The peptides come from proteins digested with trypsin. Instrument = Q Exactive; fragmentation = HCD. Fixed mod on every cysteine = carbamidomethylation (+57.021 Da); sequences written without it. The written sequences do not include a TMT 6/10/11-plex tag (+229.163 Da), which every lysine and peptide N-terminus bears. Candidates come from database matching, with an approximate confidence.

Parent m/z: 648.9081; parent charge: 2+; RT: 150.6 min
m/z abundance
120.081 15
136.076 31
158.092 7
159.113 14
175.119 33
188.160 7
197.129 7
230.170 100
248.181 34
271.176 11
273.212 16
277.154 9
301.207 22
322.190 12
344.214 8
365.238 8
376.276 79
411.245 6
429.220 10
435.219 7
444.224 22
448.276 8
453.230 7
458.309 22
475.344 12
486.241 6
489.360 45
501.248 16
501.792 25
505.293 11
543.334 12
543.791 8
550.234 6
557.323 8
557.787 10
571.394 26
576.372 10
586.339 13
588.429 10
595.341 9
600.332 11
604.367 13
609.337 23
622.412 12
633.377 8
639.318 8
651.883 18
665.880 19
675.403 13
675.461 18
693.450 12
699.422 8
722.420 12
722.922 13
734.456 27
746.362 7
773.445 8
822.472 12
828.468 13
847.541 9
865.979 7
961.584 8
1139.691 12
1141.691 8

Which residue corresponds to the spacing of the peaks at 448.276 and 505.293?
The distance between the peaks is 57.017, which fits the residue mass of glycine (G), 57.021.

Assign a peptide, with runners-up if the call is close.
#1 AFGVAFVK [very strong]

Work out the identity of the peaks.
120.08 -> imm. F; 230.17 -> cleaved tag; 273.21 -> a1; 301.21 -> b1; 376.28 -> y1; 448.28 -> b2; 475.34 -> y2; 505.29 -> b3; 576.37 -> a4; 604.37 -> b4; 622.41 -> y3; 675.40 -> b5; 693.45 -> y4; 822.47 -> b6
Apparently also in the isolation window: QVELELQQIEQK [z=3] - 586.34 -> b3; 633.38 -> y3; 699.42 -> b4; 828.47 -> b5